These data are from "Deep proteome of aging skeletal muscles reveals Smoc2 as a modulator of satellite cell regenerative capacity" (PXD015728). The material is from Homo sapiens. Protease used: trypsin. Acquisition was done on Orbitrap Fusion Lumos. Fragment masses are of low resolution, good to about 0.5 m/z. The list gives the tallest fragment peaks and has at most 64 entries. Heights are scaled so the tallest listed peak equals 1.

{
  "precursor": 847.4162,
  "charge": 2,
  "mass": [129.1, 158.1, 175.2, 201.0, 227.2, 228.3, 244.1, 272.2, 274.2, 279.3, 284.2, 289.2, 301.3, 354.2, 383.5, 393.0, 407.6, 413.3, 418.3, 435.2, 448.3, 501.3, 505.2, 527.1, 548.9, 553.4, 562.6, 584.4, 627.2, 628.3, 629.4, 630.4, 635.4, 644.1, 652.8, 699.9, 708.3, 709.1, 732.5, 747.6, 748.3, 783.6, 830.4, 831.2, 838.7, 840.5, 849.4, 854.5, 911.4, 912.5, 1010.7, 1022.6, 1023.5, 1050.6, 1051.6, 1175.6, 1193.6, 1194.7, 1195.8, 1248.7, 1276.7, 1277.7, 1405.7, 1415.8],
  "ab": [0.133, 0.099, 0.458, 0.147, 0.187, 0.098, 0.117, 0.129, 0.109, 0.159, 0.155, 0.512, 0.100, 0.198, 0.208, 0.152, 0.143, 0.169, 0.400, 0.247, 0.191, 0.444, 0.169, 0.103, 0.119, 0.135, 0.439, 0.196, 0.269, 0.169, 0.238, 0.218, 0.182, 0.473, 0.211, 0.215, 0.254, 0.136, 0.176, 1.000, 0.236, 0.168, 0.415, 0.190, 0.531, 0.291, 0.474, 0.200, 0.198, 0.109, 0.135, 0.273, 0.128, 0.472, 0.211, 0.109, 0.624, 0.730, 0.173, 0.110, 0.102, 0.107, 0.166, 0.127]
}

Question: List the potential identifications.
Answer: AEGSRPGGAAPVPEEGGR
Est. probability: 99%

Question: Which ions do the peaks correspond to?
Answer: y16++ (747.6); y13 (1193.6); parent-H2O++ (838.7); y3 (289.2); b12 (1050.6); y1 (175.2); b5 (501.3); y4 (418.3); y8 (840.5); b12 M+1 (1051.6); b10 (854.5); y9 (911.4); b15 (1405.7); b2 (201.0); y3-NH3 (272.2); y12++ (548.9); a14 (1248.7); y9 M+1 (912.5); y13-H2O (1175.6); b14 (1276.7); y1-NH3 (158.1)